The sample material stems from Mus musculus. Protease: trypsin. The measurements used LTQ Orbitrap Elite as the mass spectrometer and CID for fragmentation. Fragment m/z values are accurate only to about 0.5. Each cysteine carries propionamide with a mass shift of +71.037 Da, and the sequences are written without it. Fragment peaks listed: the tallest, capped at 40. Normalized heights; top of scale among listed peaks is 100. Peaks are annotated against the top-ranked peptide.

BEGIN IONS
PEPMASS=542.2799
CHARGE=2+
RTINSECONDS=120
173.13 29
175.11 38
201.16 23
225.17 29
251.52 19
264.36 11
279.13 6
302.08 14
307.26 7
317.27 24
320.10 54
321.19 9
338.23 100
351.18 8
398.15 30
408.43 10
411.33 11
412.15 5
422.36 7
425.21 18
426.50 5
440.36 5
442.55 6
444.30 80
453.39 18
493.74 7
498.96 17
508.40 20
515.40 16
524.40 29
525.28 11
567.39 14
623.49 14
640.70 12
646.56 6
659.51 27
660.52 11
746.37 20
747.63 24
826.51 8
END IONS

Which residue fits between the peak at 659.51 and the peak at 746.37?
The observed gap, 86.86, agrees with the residue mass of serine (S), 87.03.

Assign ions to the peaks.
a2 173.13
y1 175.11
b2 201.16
b3 338.23
b4 425.21
y8++ 442.55
y4 444.30
y9++ 498.96
y6 659.51
y6 M+1 660.52
y7 746.37

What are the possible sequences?
1. SLHSTNPTAR [confident, 98%]

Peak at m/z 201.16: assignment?
m/z 201.16 corresponds to b2, i.e. the first 2 residues (SL), charge 1+.

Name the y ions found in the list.
y1, y4, y6, y7, y8 and y9.

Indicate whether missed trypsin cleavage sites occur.
The peptide contains none.

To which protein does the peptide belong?
Protein MENT (Ment, Q569E4), residues 50 to 59; it is shared, with other genes numbering 1.